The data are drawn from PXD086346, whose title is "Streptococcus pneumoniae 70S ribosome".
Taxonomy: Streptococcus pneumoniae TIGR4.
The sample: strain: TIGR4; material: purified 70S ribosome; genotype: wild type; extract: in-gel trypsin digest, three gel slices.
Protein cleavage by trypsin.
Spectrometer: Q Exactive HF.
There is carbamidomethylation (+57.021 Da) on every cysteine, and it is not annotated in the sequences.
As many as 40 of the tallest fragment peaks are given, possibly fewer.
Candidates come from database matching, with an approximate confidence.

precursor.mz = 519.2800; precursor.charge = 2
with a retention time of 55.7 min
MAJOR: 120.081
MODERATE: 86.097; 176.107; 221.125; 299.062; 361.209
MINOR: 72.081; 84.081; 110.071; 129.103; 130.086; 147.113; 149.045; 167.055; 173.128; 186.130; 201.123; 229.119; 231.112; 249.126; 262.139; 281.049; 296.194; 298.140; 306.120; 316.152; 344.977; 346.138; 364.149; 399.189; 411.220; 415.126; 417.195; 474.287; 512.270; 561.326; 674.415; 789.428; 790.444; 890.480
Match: FTDLSIVDK (confident)
Mods: none; Formula: C47H76N10O16; Theoretical neutral mass: 1036.5441 Da; Matched intensity: 74%; Cleavages seen: 8 of 8; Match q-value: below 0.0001; Protein: LicD2 protein (licD2, A0A0H2UQI0); Taxon: Streptococcus pneumoniae; Measured neutral mass: 1036.545 Da
Annotated peaks: {"72.081": "imm(V)", "84.081": "imm(K-NH3)", "86.097": "imm(L/I)", "120.081": "imm(F)", "129.103": "y1-H2O+", "130.086": "y1-NH3+", "147.113": "y1+", "173.128": "internal LS-CO", "201.123": "internal LS", "221.125": "a2+", "229.119": "internal DL", "231.112": "b2-H2O+", "249.126": "b2+", "262.139": "y2+", "298.140": "internal DLS-H2O", "316.152": "internal DLS", "346.138": "b3-H2O+", "361.209": "y3+", "364.149": "b3+", "417.195": "internal TDLS", "474.287": "y4+", "561.326": "y5+", "674.415": "y6+", "789.428": "y7+", "890.480": "y8+"}